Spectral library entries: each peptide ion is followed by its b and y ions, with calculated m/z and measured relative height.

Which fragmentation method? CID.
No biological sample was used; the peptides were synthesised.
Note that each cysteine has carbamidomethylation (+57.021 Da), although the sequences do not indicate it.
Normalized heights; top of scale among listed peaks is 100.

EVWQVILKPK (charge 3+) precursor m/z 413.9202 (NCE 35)
147.113 1 <y1>;
229.118 3 <b2>;
243.176 6 <y4^2>;
244.166 14 <y2>;
299.718 32 <y5^2>;
349.252 100 <y6^2>;
372.261 4 <y3>;
415.198 1 <b3>;
485.345 7 <y4>;
543.256 1 <b4>;
547.324 1 <b9^2>;
555.855 1 <y9^2>;
598.429 7 <y5>;
642.325 1 <b5>;
697.497 1 <y6>;
825.556 1 <y7>

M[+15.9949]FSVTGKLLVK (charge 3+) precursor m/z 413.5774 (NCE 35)
123.594 1 <y2^2>;
147.113 7 <y1>;
180.136 1 <y3^2>;
236.678 2 <y4^2>;
246.181 6 <y2>;
295.111 11 <b2>;
329.237 13 <y6^2>;
359.265 9 <y3>;
379.760 64 <y7^2>;
382.143 2 <b3>;
384.191 2 <b7^2>;
429.295 24 <y8^2>;
440.733 2 <b8^2>;
472.811 100 <y9^2>;
481.212 1 <b4>;
497.276 4 <b9^2>;
546.345 59 <y10^2>;
546.810 59 <b10^2>;
582.259 1 <b5>;
600.444 1 <y5>;
639.281 1 <b6>;
657.466 4 <y6>;
758.513 3 <y7>;
767.376 1 <b7>;
857.582 1 <y8>;
880.460 1 <b8>;
944.614 1 <y9>;
993.544 2 <b9>

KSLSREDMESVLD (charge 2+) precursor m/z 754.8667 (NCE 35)
216.134 1 <b2>;
247.129 3 <y2>;
329.218 1 <b3>;
346.197 1 <y3>;
351.201 1 <b6^2>;
408.714 1 <b7^2>;
416.250 1 <b4>;
433.229 1 <y4>;
474.234 1 <b8^2>;
538.756 7 <b9^2>;
562.272 2 <y5>;
572.352 3 <b5>;
582.272 11 <b10^2>;
590.761 1 <y10^2>;
631.806 86 <b11^2>;
647.303 3 <y11^2>;
688.348 100 <b12^2>;
693.312 4 <y6>;
701.394 3 <b6>;
808.339 1 <y7>;
816.421 14 <b7>;
937.382 1 <y8>;
947.461 5 <b8>;
1076.504 11 <b9>;
1093.483 1 <y9>;
1163.536 3 <b10>;
1180.515 1 <y10>;
1262.604 6 <b11>;
1293.599 1 <y11>;
1375.689 1 <b12>;
1380.631 6 <y12>

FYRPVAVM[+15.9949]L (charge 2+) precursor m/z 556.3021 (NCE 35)
279.137 22 <y2>;
311.139 2 <b2>;
332.184 1 <b5^2>;
378.206 9 <y3>;
401.236 1 <y7^2>;
417.237 4 <b7^2>;
449.243 7 <y4>;
467.240 17 <b3>;
482.768 4 <y8^2>;
490.755 100 <b8^2>;
548.311 2 <y5>;
645.364 16 <y6>;
663.361 11 <b5>;
734.398 13 <b6>;
801.465 4 <y7>;
833.467 42 <b7>;
964.528 1 <y8>;
980.502 4 <b8>

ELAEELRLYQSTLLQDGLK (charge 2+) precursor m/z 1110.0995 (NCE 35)
317.218 21 <y3>;
432.245 22 <y4>;
443.214 2 <b4>;
559.298 2 <b9^2>;
560.304 25 <y5>;
572.256 5 <b5>;
633.340 1 <y11^2>;
673.388 40 <y6>;
685.340 10 <b6>;
717.367 6 <b12^2>;
786.472 24 <y7>;
830.451 5 <b14^2>;
841.441 28 <b7>;
887.520 20 <y8>;
888.996 20 <y15^2>;
894.481 3 <b15^2>;
951.994 3 <b16^2>;
953.518 14 <y16^2>;
954.525 26 <b8>;
974.552 41 <y9>;
980.505 12 <b17^2>;
989.036 11 <y17^2>;
1037.047 3 <b18^2>;
1045.578 59 <y18^2>;
1102.610 62 <y10>;
1117.589 21 <b9>;
1245.647 67 <b10>;
1265.674 24 <y11>;
1332.679 19 <b11>;
1378.758 19 <y12>;
1433.727 22 <b12>;
1534.859 19 <y13>;
1546.811 55 <b13>;
1647.943 6 <y14>;
1659.895 55 <b14>;
1776.985 3 <y15>;
1787.954 23 <b15>;
1902.981 100 <b16>;
1906.028 2 <y16>;
1960.002 9 <b17>;
1977.065 1 <y17>

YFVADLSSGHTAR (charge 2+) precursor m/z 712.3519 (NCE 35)
246.156 4 <y2>;
311.139 53 <b2>;
314.662 1 <y6^2>;
347.204 15 <y3>;
358.178 1 <y7^2>;
410.207 24 <b3>;
414.720 6 <y8^2>;
472.233 7 <y9^2>;
481.245 7 <b4>;
484.263 17 <y4>;
507.752 26 <y10^2>;
539.254 3 <b10^2>;
541.284 43 <y5>;
557.286 91 <y11^2>;
596.271 22 <b5>;
625.296 1 <b12^2>;
628.316 59 <y6>;
630.820 19 <y12^2>;
715.348 7 <y7>;
796.388 7 <b7>;
828.432 73 <y8>;
883.420 3 <b8>;
940.441 3 <b9>;
943.459 82 <y9>;
1014.496 100 <y10>;
1077.500 16 <b10>;
1113.565 43 <y11>;
1178.548 7 <b11>;
1249.585 9 <b12>;
1260.633 1 <y12>

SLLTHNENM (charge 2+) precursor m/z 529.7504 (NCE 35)
150.058 5 <y1>;
201.123 42 <b2>;
264.101 40 <y2>;
314.207 16 <b3>;
373.150 1 <y6^2>;
393.144 6 <y3>;
398.203 8 <b7^2>;
415.255 10 <b4>;
429.692 61 <y7^2>;
455.225 96 <b8^2>;
486.234 10 <y8^2>;
507.187 52 <y4>;
552.314 10 <b5>;
644.246 11 <y5>;
666.357 46 <b6>;
745.293 52 <y6>;
795.400 78 <b7>;
858.377 100 <y7>;
909.442 100 <b8>;
971.461 1 <y8>

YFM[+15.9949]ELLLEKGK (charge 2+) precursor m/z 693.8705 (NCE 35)
204.134 14 <y2>;
311.139 18 <b2>;
332.229 50 <y3>;
344.224 1 <y6^2>;
400.766 3 <y7^2>;
458.174 40 <b3>;
461.272 58 <y4>;
465.287 2 <y8^2>;
538.805 92 <y9^2>;
574.356 100 <y5>;
587.217 45 <b4>;
592.307 3 <b9^2>;
612.339 38 <y10^2>;
620.818 13 <b10^2>;
687.440 96 <y6>;
700.301 15 <b5>;
800.524 96 <y7>;
813.385 45 <b6>;
926.469 25 <b7>;
929.567 92 <y8>;
1055.512 38 <b8>;
1076.602 87 <y9>;
1183.607 4 <b9>;
1223.670 5 <y10>;
1240.628 17 <b10>

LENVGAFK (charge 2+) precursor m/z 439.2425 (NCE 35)
147.113 1 <y1>;
243.134 35 <b2>;
261.158 1 <y5^2>;
294.181 4 <y2>;
318.179 1 <y6^2>;
357.177 6 <b3>;
365.218 3 <y3>;
382.701 1 <y7^2>;
422.240 20 <y4>;
456.245 5 <b4>;
513.267 1 <b5>;
521.308 8 <y5>;
584.304 1 <b6>;
635.351 100 <y6>;
731.372 1 <b7>;
764.394 13 <y7>